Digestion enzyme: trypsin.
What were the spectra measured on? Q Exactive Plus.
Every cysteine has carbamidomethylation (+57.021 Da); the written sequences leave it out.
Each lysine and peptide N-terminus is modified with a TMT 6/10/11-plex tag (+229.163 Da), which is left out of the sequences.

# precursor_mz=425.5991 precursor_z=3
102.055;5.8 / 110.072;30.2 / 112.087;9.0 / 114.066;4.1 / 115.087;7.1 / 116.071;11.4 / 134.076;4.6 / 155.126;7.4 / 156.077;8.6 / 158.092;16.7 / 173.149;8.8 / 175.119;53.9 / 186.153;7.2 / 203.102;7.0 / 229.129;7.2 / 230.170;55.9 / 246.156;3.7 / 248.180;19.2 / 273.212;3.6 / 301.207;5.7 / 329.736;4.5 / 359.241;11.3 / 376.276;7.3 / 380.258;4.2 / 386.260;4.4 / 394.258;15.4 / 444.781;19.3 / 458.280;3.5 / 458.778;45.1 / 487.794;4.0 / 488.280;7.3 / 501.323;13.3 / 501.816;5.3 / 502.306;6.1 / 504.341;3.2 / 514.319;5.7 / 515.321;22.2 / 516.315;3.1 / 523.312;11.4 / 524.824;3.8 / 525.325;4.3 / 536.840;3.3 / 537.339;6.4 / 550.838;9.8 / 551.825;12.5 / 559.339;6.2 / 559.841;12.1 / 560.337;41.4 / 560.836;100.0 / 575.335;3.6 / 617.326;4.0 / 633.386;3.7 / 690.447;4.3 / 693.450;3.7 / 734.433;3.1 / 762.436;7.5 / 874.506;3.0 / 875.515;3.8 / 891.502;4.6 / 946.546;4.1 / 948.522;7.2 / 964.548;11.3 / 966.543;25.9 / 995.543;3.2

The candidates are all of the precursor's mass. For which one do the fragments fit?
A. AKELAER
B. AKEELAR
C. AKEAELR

Answer: B
For the b and y ions, the match counts are 8 for A, 12 for B and 8 for C.

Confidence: almost certain
Ion assignments: 102.055 -> E immonium, 112.087 -> R-NH3 immonium, 158.092 -> y1-NH3, 175.119 -> y1, 229.129 -> y2-NH3, 230.170 -> whole tag, 246.156 -> y2, 273.212 -> a1, 301.207 -> b1, 329.736 -> b2++, 359.241 -> y3, 394.258 -> b3++, 458.778 -> b4++, 487.794 -> y6++, 488.280 -> y4, 515.321 -> b5++, 550.838 -> b6++, 617.326 -> y5